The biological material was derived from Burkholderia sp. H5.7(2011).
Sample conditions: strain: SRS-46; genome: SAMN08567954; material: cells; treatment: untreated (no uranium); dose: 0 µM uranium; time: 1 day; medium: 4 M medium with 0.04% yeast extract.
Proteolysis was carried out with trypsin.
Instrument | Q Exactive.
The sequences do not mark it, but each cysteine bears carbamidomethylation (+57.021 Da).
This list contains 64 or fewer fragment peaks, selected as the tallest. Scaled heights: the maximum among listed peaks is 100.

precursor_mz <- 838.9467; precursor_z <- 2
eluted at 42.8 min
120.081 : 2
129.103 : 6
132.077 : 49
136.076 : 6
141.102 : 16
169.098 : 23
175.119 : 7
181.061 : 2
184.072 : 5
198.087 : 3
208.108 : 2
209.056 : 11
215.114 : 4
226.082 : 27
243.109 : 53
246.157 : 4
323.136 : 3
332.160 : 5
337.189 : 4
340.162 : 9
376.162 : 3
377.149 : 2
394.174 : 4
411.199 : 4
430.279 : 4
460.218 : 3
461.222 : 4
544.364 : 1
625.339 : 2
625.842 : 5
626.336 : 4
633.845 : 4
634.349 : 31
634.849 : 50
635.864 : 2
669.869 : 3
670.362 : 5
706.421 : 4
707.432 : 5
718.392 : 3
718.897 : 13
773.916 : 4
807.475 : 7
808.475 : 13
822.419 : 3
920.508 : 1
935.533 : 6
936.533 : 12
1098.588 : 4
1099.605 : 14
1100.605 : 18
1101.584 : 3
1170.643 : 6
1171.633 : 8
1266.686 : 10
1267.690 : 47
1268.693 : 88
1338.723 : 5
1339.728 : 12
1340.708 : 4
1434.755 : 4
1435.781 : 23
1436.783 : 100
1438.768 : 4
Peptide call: NQPAPAYQTYLALAR
Assignment confidence: 0.99
Modifications: none
Chemical formula: C76H117N21O22
Theoretical neutral mass: 1675.8682 Da
Mass error: +6.3 ppm
Neutral mass: 1675.879 Da
Residues the ladder does not order: N1-Q2, P5-A6, Y10-L11, A12-L13
Ion assignments:
136.076: immonium Y
175.119: y1
215.114: a2
226.082: b2-NH3
243.109: b2
246.157: y2
323.136: b3-NH3
332.160: int PAY
337.189: int PAPA
340.162: b3
394.174: b4-NH3
411.199: b4
430.279: y4
460.218: int PAYQ
625.339: y11-NH3²⁺
633.845: y11²⁺
706.421: y6
807.475: y7
935.533: y8
1098.588: y9
1266.686: y11
1434.755: y13